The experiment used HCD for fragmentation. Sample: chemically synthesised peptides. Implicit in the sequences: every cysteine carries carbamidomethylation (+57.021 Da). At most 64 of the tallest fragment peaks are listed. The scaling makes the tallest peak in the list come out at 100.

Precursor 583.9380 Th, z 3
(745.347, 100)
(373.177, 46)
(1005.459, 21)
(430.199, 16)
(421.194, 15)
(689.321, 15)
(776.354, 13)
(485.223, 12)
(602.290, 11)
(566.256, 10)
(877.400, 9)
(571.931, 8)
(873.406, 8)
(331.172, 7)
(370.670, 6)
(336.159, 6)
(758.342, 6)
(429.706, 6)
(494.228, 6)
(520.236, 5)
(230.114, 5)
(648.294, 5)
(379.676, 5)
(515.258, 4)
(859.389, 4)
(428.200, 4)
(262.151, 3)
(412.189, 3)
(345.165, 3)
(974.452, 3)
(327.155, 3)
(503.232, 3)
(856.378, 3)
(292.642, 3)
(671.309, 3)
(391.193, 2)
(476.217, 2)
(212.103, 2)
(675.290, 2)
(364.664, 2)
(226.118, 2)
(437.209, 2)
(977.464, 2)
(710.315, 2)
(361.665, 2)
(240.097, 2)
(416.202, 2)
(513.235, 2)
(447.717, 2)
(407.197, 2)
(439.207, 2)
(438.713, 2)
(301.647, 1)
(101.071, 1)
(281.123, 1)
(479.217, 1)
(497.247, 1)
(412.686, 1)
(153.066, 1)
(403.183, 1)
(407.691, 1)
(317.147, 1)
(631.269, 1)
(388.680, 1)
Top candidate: RSSPSSSSTQPQEESR
Assignment confidence: firm, 99%
Other candidates: none in contention
Elemental formula: C67H112N24O31 | Theoretical neutral mass: 1748.7925 Da | Precursor mass error: -0.2 ppm | Matched intensity: 80% | Bonds covered: 11 of 15 | Measured neutral mass: 1748.792 Da
Annotation:
(745.347, 100) (y6)
(373.177, 46) (y6++)
(1005.459, 21) (b10)
(430.199, 16) (b9-H2O++)
(421.194, 15) (?)
(689.321, 15) (b7)
(776.354, 13) (b8)
(485.223, 12) (?)
(602.290, 11) (b6)
(566.256, 10) (?)
(877.400, 9) (b9)
(571.931, 8) (?)
(873.406, 8) (y7)
(331.172, 7) (b3)
(370.670, 6) (?)
(336.159, 6) (b7-H2O++)
(758.342, 6) (b8-H2O)
(429.706, 6) (?)
(494.228, 6) (b10-H2O++)
(520.236, 5) (y4)
(230.114, 5) (int(TQ))
(648.294, 5) (y5)
(379.676, 5) (b8-H2O++)
(515.258, 4) (b5)
(859.389, 4) (b9-H2O)
(428.200, 4) (y7-H2O++)
(262.151, 3) (y2)
(412.189, 3) (?)
(345.165, 3) (b7++)
(974.452, 3) (y8)
(327.155, 3) (?)
(503.232, 3) (b10++)
(856.378, 3) (y7-NH3)
(292.642, 3) (b6-H2O++)
(671.309, 3) (b7-H2O)
(391.193, 2) (y3)
(476.217, 2) (?)
(212.103, 2) (int(TQ-H2O))
(675.290, 2) (?)
(364.664, 2) (y6-NH3++)
(226.118, 2) (int(QP))
(437.209, 2) (y7++)
(977.464, 2) (a10)
(710.315, 2) (y13++)
(361.665, 2) (?)
(240.097, 2) (?)
(416.202, 2) (?)
(513.235, 2) (?)
(447.717, 2) (?)
(407.197, 2) (?)
(439.207, 2) (b9++)
(438.713, 2) (?)
(301.647, 1) (b6++)
(101.071, 1) (Imm-Q)
(281.123, 1) (?)
(479.217, 1) (y8-NH3++)
(497.247, 1) (b5-H2O)
(412.686, 1) (?)
(153.066, 1) (?)
(403.183, 1) (?)
(407.691, 1) (?)
(317.147, 1) (int(STQ))
(631.269, 1) (y5-NH3)
(388.680, 1) (b8++)